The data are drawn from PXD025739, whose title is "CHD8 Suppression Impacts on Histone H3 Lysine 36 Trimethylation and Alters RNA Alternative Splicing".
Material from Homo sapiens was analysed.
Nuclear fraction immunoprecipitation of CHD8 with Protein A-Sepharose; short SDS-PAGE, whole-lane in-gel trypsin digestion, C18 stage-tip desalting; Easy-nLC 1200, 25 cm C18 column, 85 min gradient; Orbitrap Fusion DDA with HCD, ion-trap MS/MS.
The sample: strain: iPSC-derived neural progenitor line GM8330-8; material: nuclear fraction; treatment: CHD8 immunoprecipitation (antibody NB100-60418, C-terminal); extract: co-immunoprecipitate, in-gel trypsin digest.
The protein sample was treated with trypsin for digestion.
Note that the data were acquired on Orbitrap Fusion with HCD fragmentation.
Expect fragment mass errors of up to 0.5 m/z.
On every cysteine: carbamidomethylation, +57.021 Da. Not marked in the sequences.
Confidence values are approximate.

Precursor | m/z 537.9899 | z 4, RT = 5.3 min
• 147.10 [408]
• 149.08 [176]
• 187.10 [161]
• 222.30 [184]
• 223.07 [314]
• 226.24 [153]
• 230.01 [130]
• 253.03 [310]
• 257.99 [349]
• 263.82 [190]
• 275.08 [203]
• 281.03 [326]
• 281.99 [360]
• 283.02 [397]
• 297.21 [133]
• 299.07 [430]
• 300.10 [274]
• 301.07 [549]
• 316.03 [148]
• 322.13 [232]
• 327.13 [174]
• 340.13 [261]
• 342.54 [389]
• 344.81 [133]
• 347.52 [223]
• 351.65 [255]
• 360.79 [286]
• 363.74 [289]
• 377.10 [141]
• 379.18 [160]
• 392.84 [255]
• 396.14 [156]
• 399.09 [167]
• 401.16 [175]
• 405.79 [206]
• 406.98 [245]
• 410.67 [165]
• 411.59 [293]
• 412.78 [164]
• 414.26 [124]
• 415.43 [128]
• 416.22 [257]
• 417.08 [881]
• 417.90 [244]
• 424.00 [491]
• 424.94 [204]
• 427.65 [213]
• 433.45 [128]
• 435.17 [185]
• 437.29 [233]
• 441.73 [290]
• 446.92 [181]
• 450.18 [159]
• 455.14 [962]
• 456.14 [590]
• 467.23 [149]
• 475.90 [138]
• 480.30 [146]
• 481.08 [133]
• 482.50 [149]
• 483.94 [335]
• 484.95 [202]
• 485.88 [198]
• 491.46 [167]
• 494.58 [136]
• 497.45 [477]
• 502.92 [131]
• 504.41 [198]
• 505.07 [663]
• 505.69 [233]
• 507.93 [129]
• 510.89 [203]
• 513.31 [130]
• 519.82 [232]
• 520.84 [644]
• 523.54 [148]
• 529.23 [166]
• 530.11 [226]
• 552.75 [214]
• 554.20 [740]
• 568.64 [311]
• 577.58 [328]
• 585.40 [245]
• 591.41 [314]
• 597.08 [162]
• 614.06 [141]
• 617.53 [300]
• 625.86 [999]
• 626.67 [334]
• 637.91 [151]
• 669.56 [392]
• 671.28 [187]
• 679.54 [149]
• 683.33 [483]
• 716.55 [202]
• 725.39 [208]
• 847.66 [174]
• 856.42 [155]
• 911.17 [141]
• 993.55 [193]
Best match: SDHDVEESPCHHQTTNKK
Est. probability: 0.99
Could also be: none in contention
Mods: only the fixed ones; Chemical formula: C86H133N29O34S; Backbone bonds with an ion: 11 of 17; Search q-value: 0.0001; Observed mass: 2147.930 Da
Assigned peaks: y1 at 147.10; y5 at 591.41; y7 at 856.42; y8 at 993.55; y8^2 at 497.45; y9^2 at 577.58; y10^2 at 625.86; y11^2 at 669.56; b3 at 340.13; b4 at 455.14; b5 at 554.20; b6 at 683.33; b8^2 at 450.18; b3-18 at 322.13